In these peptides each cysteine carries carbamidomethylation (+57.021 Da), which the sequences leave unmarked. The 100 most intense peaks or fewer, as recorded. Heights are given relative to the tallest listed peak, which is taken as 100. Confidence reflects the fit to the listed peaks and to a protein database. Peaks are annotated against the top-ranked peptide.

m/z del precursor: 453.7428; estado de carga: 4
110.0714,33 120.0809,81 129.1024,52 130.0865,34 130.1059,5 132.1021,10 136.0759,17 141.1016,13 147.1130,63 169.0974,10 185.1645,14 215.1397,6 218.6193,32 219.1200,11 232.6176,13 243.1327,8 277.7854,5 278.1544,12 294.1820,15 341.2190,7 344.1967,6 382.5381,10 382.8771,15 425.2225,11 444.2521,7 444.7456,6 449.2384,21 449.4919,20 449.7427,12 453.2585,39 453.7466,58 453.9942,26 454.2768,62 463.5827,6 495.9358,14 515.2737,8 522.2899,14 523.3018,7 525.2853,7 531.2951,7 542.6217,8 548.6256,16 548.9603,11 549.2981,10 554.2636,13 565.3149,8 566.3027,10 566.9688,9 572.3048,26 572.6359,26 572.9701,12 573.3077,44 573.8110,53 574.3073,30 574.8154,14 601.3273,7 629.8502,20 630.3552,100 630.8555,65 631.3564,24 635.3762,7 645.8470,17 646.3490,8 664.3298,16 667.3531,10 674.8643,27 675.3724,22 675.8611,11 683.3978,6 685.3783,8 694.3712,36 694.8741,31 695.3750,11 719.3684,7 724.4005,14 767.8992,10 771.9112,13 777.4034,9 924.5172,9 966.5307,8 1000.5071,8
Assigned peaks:
* 110.0714 = imm. H
* 120.0809 = imm. F
* 129.1024 = y1-H2O+
* 130.0865 = y1-NH3+
* 130.1059 = y1-H2O+ iso1
* 141.1016 = a2+
* 147.1130 = y1+
* 169.0974 = b2+
* 215.1397 = internal IE-CO
* 232.6176 = b5++
* 243.1327 = internal IE
* 278.1544 = y2+
* 344.1967 = b10+++
* 382.5381 = b11+++
* 425.2225 = y3+
* 449.2384 = precursor-H2O++++
* 449.4919 = precursor-NH3++++
* 449.7427 = precursor-NH3++++ iso1
* 453.7466 = precursor++++
* 453.9942 = precursor++++ iso1
* 454.2768 = internal SLRP
* 495.9358 = y12+++
* 548.6256 = y14+++
* 548.9603 = y14+++ iso1
* 549.2981 = y14+++ iso2
* 554.2636 = y4+
* 566.3027 = y9-NH3++
* 572.3048 = y15+++
* 572.6359 = y15+++ iso1
* 572.9701 = y15+++ iso2
* 573.3077 = b11++
* 573.8110 = b11++ iso1
* 574.3073 = b11++ iso2
* 629.8502 = b12++
* 667.3531 = y5+
* 674.8643 = y11++
* 675.3724 = y11++ iso1
* 694.3712 = b13++
* 694.8741 = b13++ iso1
* 695.3750 = b13++ iso2
* 767.8992 = b14++
* 771.9112 = y13++
Leading candidate: PATGHSLRPLDIEFMK
Probability correct: 99%
Modifications: none
Chemical formula: C81H130N22O23S
Explained intensity: 63%
Backbone bonds with an ion: 11 of 15
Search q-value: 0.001
Termini: one end was not made by the enzyme
Order taken from the database: S6-L10

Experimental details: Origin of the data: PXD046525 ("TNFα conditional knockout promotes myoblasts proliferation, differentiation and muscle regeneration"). Organism of origin: Mus musculus. Sample details: material: primary myoblasts; genotype: floxed control (Tnf flox); time: 2 days differentiation; extract: nuclear protein fraction. The protease used was trypsin. Run on Orbitrap Exploris 480, fragmented with HCD.